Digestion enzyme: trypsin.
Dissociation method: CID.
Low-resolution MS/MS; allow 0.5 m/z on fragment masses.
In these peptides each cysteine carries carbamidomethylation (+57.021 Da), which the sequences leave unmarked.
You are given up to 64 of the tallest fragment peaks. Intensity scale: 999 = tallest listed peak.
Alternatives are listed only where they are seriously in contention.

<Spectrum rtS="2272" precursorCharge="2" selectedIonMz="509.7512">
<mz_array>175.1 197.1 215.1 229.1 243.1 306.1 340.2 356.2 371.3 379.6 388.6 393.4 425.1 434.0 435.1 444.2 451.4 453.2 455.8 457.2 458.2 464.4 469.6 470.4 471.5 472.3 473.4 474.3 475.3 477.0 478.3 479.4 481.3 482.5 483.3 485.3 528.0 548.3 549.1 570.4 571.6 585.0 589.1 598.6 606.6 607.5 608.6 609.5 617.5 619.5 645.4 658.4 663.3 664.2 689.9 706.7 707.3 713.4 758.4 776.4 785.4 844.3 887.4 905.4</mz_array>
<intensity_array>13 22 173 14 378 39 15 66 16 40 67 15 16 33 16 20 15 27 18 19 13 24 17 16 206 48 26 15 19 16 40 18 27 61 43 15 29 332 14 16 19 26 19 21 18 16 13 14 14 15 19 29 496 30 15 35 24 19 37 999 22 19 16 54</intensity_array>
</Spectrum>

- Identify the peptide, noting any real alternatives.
  LELDGGQMR, probability 99%

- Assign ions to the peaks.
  {"a2": 215.1, "b2": 243.1, "y2": 306.1, "b3": 356.2, "y7++": 388.6, "y5": 548.3, "y5 iso1": 549.1, "y6": 663.3, "y6 iso1": 664.2, "y7-H2O": 758.4, "y7": 776.4, "y8": 905.4}

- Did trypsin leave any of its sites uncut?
  None.

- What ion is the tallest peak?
  The signal at m/z 776.4 corresponds to y7, namely the last 7 residues (LDGGQMR), charge 1+.

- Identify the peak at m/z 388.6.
  m/z 388.6 represents y7++, namely the last 7 residues (LDGGQMR), charge 2+.